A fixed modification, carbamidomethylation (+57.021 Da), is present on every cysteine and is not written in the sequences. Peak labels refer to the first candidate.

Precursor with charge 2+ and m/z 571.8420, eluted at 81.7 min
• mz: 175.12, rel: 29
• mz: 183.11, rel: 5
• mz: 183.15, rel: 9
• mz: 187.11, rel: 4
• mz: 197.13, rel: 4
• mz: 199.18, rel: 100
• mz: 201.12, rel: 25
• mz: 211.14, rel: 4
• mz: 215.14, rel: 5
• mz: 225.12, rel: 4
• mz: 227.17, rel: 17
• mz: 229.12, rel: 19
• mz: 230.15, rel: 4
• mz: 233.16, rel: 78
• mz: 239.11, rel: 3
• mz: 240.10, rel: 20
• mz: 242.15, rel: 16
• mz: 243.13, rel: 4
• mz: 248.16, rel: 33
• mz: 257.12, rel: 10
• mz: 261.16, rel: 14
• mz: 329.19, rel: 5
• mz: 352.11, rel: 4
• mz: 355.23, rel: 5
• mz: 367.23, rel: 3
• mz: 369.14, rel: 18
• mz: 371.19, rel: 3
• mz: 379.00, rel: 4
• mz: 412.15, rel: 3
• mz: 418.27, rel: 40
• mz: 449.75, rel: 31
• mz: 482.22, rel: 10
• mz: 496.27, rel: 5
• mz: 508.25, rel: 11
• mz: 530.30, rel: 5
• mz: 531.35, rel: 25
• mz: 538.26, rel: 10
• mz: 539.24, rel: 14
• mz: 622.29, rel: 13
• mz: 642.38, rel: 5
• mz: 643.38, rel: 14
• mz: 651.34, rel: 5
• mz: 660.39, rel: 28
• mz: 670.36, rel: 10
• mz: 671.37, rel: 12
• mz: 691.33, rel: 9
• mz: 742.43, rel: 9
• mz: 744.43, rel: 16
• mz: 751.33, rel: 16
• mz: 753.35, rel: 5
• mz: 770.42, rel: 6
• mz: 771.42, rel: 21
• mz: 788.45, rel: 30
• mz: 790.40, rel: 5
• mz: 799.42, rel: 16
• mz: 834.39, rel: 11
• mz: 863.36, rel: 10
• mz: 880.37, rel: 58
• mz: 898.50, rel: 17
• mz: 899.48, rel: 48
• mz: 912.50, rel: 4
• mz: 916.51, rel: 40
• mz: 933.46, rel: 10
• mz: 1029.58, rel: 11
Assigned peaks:
  248.16 y2 +TK
  418.27 y4 +GI
  531.35 y5 +L
  660.39 y6 +E
  788.45 y7 +Q
  916.51 y8 +Q
  1029.58 y9 +I
  227.17 b2 +II
  355.23 b3 +Q
  230.15 y2-H2O
  642.38 y6-H2O
  771.42 y7-NH3
  898.50 y8-H2O
  899.48 y8-NH3
  449.75 y8-H2O++
  199.18 a2
  197.13 int(IT-H2O)
  215.14 int(IT)
  225.12 int(EL-H2O)
  242.15 int(IQ)
  243.13 int(EL)
  257.12 int(QQ)
  371.19 int(QEL)
Peptide call: IIQQELGITK
Confidence in the match: 0.99
Chemical formula: C51H91N13O16
Mass error: -1.1 ppm
Bonds covered: 7 of 9
Species: Pseudomonas aeruginosa
Another precursor seems to contribute: FIEENGFER, charge 2, m/z 570.77; its peaks: y1 175.12, b2 261.16, y4 508.25, y5 622.29, y6 751.33, y7 880.37

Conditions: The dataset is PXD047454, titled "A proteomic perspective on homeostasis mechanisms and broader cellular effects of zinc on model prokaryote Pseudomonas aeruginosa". Taxonomy: Pseudomonas aeruginosa PAO1. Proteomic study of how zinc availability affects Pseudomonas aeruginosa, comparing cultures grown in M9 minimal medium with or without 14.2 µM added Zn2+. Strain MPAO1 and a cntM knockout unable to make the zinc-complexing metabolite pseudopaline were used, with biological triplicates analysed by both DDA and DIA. Recorded for this sample: material: cells; medium: M9 minimal medium; time: 16 h (mid-log phase). Enzyme used for proteolysis: trypsin. Acquisition instrument: Q Exactive.